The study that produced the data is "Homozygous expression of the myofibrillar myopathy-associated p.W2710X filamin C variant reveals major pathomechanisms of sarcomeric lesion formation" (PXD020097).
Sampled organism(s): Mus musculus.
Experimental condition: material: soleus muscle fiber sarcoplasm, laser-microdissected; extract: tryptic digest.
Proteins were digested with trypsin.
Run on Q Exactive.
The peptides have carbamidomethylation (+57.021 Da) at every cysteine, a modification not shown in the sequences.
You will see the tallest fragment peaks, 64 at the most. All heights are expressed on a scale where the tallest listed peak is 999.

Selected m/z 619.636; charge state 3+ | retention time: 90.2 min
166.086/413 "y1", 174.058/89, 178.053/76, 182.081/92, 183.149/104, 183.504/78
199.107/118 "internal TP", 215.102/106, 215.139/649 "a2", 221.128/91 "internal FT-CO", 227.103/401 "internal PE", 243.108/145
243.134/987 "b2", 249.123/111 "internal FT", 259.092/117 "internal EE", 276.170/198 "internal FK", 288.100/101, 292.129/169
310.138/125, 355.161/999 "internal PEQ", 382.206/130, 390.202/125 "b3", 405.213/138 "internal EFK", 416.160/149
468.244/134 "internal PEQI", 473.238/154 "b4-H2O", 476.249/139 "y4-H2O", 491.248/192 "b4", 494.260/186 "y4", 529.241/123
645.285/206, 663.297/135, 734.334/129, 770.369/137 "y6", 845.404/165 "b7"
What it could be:
1) IEFTPEQIEEFKEAF, very high, 99%
Molecular formula: C87H125N17O28
Calculated mass: 1855.8880 Da
Bonds covered: 7 of 14
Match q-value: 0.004
Observed mass: 1855.886 Da
Order not fixed by the main ion series: I1-E2, P5-Q7, I8-E9, E10-F11, K12-A14